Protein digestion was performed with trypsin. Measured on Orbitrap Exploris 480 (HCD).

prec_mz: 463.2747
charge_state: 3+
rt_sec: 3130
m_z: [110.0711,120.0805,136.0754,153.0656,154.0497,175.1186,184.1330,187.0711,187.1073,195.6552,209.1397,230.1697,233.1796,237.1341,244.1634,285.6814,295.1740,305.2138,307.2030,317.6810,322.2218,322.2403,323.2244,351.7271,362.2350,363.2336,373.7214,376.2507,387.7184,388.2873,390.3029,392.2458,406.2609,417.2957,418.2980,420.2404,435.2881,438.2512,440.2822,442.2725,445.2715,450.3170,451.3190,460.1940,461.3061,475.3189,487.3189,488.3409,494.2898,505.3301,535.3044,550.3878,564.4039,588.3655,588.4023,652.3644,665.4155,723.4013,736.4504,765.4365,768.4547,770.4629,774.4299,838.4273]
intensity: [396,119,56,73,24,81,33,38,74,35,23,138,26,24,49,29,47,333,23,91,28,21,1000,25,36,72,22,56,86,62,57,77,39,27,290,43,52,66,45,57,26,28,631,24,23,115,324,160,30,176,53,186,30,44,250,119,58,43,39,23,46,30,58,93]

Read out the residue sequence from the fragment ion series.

Precursor: m/z 463.2747; charge: 3+; neutral mass: 1386.802 Da.

y fragments, read from the C-terminus, starting with one water and one proton (19.018):
y1 451.3190: +432.3012 = K(+304.21)
y2 550.3878: +99.0688 = V
y3 665.4155: +115.0277 = D
y4 736.4504: +71.0349 = A
What is left from the last y ion to MH+: 651.36 = a stretch that the mass alone does not identify

From the N-terminus, the b series, with one proton (1.007) as its origin:
b1 418.2980: +417.2907 = L/I with the terminal +304.21
b2 505.3301: +87.0321 = S
b3 652.3644: +147.0343 = M(+15.99)
b4 723.4013: +71.0369 = A
b5 838.4273: +115.0260 = D
How far from the last b ion to MH+ minus water? 531.37 = possibly K(+304.21) + V (order not shown)

Calculated mass 1386.804 Da; matched peptide [+304.2071]-ISM[+15.9949]ADVK[+304.2071]. Telling L from I takes more than these masses.

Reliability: very strong
Annotation: 451.3190 -> y1, 550.3878 -> y2, 665.4155 -> y3, 736.4504 -> y4, 418.2980 -> b1, 505.3301 -> b2, 652.3644 -> b3, 723.4013 -> b4, 838.4273 -> b5, 487.3189 -> b2-H2O, 588.3655 -> b3-CH4SO, 774.4299 -> b5-CH4SO, 390.3029 -> a1, 305.2138 -> tag ion